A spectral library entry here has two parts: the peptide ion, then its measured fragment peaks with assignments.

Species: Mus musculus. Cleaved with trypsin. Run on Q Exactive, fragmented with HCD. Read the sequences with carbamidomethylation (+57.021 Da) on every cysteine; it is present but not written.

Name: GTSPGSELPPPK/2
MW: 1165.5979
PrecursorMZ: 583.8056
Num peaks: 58
110.071 5
120.436 7
129.102 12 y1-18
136.076 5
141.066 6 b2-18
147.113 4 y1
157.097 5
175.119 5
182.093 4
191.656 4
203.983 4
210.564 8
224.102 4
228.098 13 b3-18
228.135 6
244.166 6 y2
267.063 7
276.983 22
289.008 5
289.045 15
291.036 5
303.655 6
303.672 9
308.089 11
313.020 4
323.021 7
330.071 11
331.029 12
333.009 12
341.218 13 y3
352.053 32
367.000 7
368.019 4
374.034 65
386.591 5
393.989 5
409.982 14
422.019 13
438.271 27 y4
447.996 20
461.255 41 y9^2
466.008 91
478.046 5
484.018 18
487.891 9
494.038 12
504.025 13
504.770 8 y10^2
522.035 44
523.017 15
524.995 7
540.045 16
548.013 10
565.913 5
566.024 100
767.431 7 y7
824.451 10 y8
921.503 9 y9
How sure: 99%